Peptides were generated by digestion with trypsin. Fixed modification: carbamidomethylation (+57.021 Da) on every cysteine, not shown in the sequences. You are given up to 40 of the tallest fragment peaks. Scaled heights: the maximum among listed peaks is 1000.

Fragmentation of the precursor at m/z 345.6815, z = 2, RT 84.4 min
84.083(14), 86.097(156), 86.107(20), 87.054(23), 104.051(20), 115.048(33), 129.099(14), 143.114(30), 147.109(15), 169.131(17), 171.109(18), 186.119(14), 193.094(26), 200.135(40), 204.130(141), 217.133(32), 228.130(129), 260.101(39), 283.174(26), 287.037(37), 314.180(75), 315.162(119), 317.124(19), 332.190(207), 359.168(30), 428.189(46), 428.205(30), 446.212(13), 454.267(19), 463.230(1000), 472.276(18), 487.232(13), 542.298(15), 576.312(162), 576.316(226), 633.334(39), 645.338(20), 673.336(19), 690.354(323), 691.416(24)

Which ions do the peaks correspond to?
147.109: y1 +K
204.130: y2 +G
332.190: y3 +Q
463.230: y4 +M
576.316: y5 +L
633.334: y6 +G
115.048: b2 +GG
228.130: b3 +L
359.168: b4 +M
487.232: b5 +Q
314.180: y3-H2O
315.162: y3-NH3
446.212: y4-NH3
87.054: a2
200.135: a3
690.354: prec
317.124: internal MQG
86.097: imm(L/I)
104.051: imm(M)

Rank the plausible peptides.
GGLMQGK
ID confidence: 99%

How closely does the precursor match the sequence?
-6.7 ppm, based on a calculated m/z of 345.6838.

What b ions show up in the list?
b2, b3, b4 and b5.

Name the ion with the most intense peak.
It is y4 at m/z 463.230: the last 4 residues (MQGK), charge 1+.